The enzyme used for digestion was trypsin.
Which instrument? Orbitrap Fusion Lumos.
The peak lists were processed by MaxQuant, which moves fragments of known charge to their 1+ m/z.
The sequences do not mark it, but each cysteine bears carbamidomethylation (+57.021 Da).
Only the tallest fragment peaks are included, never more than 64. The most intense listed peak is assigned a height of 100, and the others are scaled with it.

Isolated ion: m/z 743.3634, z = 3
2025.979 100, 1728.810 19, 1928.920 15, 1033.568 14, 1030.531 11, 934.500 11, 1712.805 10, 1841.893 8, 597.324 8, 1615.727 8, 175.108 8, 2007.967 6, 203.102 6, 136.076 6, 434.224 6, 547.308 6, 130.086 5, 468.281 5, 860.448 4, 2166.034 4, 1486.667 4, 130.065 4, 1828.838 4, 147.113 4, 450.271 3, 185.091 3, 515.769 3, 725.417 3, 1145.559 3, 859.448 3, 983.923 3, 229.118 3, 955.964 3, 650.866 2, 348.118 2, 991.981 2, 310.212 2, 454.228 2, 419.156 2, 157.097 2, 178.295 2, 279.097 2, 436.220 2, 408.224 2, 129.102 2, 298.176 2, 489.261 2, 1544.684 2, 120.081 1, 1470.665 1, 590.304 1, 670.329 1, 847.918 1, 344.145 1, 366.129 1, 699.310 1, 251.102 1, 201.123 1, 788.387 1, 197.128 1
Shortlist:
- TTPSIIAYTQDGETLVGQPAK, carrying a calcium ion in place of two protons (+37.947 Da) at an undetermined site (low, 40%)
Measured neutral mass: 2227.068 Da
Fragment annotation: y19 2025.979; b16 1728.810; y18 1928.920; y17 1841.893; y15 1615.727; a2 175.108; y19-H2O 2007.967; b2 203.102; immonium Y 136.076; y1-NH3 130.086; y1 147.113; b2-H2O 185.091; y18-H2O^2 955.964; internal-VG 157.097; y1-H2O 129.102; y3-NH3 298.176; y14 1544.684; y2-NH3 201.123